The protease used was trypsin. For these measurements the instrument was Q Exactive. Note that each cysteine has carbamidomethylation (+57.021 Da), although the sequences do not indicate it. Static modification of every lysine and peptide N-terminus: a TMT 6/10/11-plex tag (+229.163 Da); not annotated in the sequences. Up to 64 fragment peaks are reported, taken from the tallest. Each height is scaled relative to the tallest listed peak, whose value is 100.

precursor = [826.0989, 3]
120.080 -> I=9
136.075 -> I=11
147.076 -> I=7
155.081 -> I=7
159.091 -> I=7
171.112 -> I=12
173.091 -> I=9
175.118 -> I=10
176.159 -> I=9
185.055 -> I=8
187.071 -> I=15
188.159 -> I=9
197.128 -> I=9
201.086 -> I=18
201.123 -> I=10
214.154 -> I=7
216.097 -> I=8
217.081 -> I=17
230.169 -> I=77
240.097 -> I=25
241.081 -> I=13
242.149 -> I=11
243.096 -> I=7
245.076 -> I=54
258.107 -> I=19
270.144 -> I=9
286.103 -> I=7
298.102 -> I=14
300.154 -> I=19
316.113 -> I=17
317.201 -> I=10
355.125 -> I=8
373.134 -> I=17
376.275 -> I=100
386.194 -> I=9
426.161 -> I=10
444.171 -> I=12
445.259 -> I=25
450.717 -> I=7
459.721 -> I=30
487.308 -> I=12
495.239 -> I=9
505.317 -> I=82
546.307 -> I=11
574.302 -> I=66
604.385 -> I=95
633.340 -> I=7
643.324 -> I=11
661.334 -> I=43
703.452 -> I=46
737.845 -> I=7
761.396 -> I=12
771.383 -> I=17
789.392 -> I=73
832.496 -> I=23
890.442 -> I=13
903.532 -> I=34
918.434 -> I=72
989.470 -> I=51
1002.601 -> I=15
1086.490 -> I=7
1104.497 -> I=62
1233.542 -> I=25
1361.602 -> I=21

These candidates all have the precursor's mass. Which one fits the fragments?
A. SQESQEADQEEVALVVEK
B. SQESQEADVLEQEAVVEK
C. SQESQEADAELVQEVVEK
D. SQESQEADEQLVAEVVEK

Best fit: D
Totals of matched b and y ions: 13 for A, 13 for B, 13 for C and 17 for D.

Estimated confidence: near certain
Peak assignments: 171.112 -> internal VA, 173.091 -> internal EA-CO, 187.071 -> internal AD, 201.086 -> internal EA, 214.154 -> internal QL-CO, 216.097 -> internal SQ, 217.081 -> internal ES, 230.169 -> whole tag, 240.097 -> internal QE-H2O, 242.149 -> internal QL, 245.076 -> internal DE, 258.107 -> internal QE, 298.102 -> internal EAD-H2O, 300.154 -> internal VAE, 316.113 -> internal EAD, 317.201 -> b1, 355.125 -> internal DEQ-H2O, 373.134 -> internal DEQ, 376.275 -> y1, 444.171 -> internal QEAD, 445.259 -> b2, 487.308 -> y2-H2O, 505.317 -> y2, 546.307 -> a3, 574.302 -> b3, 604.385 -> y3, 633.340 -> a4, 643.324 -> b4-H2O, 661.334 -> b4, 703.452 -> y4, 761.396 -> a5, 771.383 -> b5-H2O, 789.392 -> b5, 832.496 -> y5, 890.442 -> a6, 903.532 -> y6, 918.434 -> b6, 989.470 -> b7, 1002.601 -> y7, 1086.490 -> b8-H2O, 1104.497 -> b8, 1233.542 -> b9, 1361.602 -> b10